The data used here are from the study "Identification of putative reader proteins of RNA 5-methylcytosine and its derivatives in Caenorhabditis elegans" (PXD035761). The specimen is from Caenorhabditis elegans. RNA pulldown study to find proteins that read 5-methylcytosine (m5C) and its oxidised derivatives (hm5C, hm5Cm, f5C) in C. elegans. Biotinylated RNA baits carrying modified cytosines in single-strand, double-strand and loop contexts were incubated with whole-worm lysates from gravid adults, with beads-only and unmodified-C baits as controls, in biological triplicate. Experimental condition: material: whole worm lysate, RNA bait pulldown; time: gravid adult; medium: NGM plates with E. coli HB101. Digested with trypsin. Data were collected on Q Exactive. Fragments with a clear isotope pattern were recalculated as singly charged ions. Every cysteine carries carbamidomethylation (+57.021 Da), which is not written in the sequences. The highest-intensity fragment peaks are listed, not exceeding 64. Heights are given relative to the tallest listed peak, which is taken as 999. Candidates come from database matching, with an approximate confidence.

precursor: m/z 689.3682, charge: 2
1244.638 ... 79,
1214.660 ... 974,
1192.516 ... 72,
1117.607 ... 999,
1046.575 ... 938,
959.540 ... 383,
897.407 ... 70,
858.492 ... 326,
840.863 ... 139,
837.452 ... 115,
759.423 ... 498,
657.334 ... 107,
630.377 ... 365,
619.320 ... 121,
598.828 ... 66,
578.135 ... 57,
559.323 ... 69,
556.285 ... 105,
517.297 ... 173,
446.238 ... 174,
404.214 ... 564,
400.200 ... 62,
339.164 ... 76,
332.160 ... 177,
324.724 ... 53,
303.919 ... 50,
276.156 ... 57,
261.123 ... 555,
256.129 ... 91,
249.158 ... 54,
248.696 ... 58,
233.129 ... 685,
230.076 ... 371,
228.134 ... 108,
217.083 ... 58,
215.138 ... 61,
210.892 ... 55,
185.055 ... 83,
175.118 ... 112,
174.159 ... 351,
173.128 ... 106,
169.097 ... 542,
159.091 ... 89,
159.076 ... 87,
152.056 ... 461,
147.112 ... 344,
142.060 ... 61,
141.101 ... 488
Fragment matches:
- internal-PA-28, 141.10
- y1, 147.11
- internal-AS, 159.08
- internal-PA, 169.10
- a2, 233.13
- internal-PAS, 256.13
- b2, 261.12
- y2, 276.16
- b3, 332.16
- y4, 404.21
- y5, 517.30
- y12-18^2+, 598.83
- y6, 630.38
- y7, 759.42
- y8, 858.49
- y9, 959.54
- y10, 1046.58
- y11, 1117.61
- y12, 1214.66
Peptide: YPASTVQ(+0.98)ILGAEK
Match confidence: 99%
Close rivals: nothing close
Modifications: deamidation on Q7
Molecular formula: C62H100N14O21
Monoisotopic mass: 1376.7187 Da
Precursor error: +2.2 ppm
Backbone bonds with an ion: 11 of 12
Source protein: Nucleolar protein 56 (nol-56, Q21276)
Position in protein: 327-339
Observed mass: 1376.722 Da